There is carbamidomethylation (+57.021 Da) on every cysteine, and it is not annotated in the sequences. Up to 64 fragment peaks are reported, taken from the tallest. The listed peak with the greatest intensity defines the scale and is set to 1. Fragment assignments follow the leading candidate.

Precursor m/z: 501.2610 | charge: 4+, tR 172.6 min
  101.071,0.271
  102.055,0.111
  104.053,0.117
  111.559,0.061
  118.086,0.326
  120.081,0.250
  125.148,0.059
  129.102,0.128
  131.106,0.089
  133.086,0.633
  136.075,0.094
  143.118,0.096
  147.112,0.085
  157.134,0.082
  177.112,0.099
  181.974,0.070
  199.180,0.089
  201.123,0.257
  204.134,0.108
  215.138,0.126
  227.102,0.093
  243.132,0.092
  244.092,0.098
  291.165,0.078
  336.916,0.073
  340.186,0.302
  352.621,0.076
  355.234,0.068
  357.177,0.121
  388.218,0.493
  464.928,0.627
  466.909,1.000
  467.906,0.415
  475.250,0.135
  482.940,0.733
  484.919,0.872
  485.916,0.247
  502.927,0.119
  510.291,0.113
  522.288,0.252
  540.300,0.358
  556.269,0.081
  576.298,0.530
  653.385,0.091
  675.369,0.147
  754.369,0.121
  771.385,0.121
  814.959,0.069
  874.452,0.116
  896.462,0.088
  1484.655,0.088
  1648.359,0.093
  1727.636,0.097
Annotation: 101.071 [imm(Q)], 102.055 [imm(E)], 104.053 [imm(M)], 129.102 [y1-18], 147.112 [y1], 204.134 [y2], 291.165 [y3], 340.186 [b3], 357.177 [int IQD], 388.218 [y4], 475.250 [y5], 522.288 [b5-18], 540.300 [b5], 576.298 [y6], 653.385 [b6], 675.369 [y7], 874.452 [y9], 896.462 [b8]
Match: IPEISIQDMTAQVTSPSGK - 99%
Modifications: none | Explained intensity: 32% | Backbone bonds with an ion: 12 of 18 | From protein: Filamin-A (FLNA, P21333) | Observed mass: 2001.015 Da | Order not shown by the fragments: I1-E3, I4-S5, Q7-D8, M9-T10, A11-Q12

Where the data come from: The sample material stems from Homo sapiens. Recorded for this sample: material: colorectal tissue, microdissected cells (FFPE); clinical group: adenoma. The sample was digested using trypsin. Tandem mass spectra were obtained by HCD.